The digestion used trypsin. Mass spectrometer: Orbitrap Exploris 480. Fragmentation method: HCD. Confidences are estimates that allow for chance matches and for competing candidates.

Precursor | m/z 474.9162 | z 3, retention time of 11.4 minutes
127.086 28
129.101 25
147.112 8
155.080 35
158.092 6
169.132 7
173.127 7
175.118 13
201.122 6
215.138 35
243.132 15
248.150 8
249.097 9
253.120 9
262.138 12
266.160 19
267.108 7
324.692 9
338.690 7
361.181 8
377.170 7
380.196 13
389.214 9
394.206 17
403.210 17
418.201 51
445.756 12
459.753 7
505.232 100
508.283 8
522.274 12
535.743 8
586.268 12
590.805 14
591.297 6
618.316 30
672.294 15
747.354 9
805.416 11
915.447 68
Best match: LEHKPAELSGGER, secure, 99%
Mods: none
Formula: C60H99N19O21
Calculated monoisotopic mass: 1421.7263 Da
Cleavages seen: 9 of 12
Observed mass: 1421.727 Da
Order not shown by the fragments: L1-E2, P5-A6, G11-E12
Fragment matches: y1-17 at 158.092, LS-28 internal at 173.127, y1 at 175.118, LS internal at 201.122, a2 at 215.138, b2 at 243.132, EH-18 internal at 249.097, y5(2+) at 253.120, HK internal at 266.160, EH internal at 267.108, b6(2+) at 338.690, y3 at 361.181, b7-18(2+) at 394.206, b7(2+) at 403.210, y4 at 418.201, b8(2+) at 459.753, y5 at 505.232, b4 at 508.283, y10(2+) at 522.274, y11(2+) at 590.805, y6 at 618.316, y7 at 747.354, b7 at 805.416, y9 at 915.447